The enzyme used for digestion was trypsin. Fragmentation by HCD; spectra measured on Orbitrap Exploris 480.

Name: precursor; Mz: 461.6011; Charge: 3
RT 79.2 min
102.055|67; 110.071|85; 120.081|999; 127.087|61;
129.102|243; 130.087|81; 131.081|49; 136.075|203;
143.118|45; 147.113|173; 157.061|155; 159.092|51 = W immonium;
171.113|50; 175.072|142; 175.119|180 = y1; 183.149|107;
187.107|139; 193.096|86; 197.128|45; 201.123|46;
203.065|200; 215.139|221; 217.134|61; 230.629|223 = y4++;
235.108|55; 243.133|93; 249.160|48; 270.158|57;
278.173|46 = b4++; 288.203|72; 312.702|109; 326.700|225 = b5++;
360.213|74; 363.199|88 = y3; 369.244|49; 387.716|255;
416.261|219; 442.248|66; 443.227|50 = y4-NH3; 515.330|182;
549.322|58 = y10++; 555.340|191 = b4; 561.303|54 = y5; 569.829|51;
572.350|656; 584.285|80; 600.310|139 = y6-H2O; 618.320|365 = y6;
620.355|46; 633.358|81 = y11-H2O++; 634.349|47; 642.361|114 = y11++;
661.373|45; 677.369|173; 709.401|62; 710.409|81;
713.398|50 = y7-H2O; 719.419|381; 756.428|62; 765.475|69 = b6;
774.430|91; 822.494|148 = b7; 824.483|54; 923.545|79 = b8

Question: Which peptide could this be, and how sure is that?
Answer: VWRLPIGTPTSR
P(correct): 99%
Other contenders: none close